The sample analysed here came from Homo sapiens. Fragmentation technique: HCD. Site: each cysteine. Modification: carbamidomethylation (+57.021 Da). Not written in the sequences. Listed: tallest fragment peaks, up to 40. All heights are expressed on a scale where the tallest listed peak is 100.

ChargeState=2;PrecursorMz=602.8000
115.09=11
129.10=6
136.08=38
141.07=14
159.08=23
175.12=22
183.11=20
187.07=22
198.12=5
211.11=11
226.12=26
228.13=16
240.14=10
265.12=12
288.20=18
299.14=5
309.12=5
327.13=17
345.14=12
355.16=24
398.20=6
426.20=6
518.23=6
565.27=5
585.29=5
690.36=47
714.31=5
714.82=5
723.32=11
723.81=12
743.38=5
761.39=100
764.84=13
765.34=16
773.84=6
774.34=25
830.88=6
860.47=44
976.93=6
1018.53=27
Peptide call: GEGTVASWELR, probability 0.99
Mass error: -2.5 ppm; Share of listed intensity explained: 51%; Protein match: SWI/SNF-related matrix-associated actin-dependent regulator of chromatin subfamily D member 1 (SMARCD1, Q96GM5); Neutral mass: 1203.585 Da
Labelled peaks: y1 175.12, y2 288.20, y5 690.36, y6 761.39, y7 860.47, y9 1018.53, b2 187.07, b4 345.14, y6-18 743.38, b4-18 327.13, b5-18 426.20, a2 159.08